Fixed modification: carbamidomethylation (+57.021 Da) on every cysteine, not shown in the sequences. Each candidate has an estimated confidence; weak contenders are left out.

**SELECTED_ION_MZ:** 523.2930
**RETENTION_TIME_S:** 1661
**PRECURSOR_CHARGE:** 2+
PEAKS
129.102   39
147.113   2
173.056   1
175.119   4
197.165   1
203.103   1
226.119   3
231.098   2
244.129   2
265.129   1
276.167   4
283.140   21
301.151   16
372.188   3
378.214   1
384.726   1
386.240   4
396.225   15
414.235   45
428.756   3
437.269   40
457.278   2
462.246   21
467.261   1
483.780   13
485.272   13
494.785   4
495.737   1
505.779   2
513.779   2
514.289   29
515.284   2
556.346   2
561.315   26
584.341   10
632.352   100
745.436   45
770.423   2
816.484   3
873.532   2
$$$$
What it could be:
* GDKIAVWTR: 0.99
Elemental formula: C47H76N14O13 | Calculated mass: 1044.5716 Da | Bond coverage: 8 of 8
Fragment matches:
- b_2+, 173.056
- y_1+, 175.119
- internal DK, 244.129
- y_2+, 276.167
- b_3-H2O+, 283.140
- b_3+, 301.151
- a_4+, 386.240
- b_4-H2O+, 396.225
- b_4+, 414.235
- y_7-NH3++, 428.756
- y_7++, 437.269
- a_5+, 457.278
- y_3+, 462.246
- b_5-H2O+, 467.261
- b_5+, 485.272
- y_8++, 494.785
- parent-H2O++, 514.289
- a_6+, 556.346
- y_4+, 561.315
- b_6+, 584.341
- y_5+, 632.352
- y_6+, 745.436
- b_7+, 770.423
- y_7+, 873.532

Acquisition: Sample details: run type: standard. Peptides were fragmented with HCD. Sample: chemically synthesised peptides.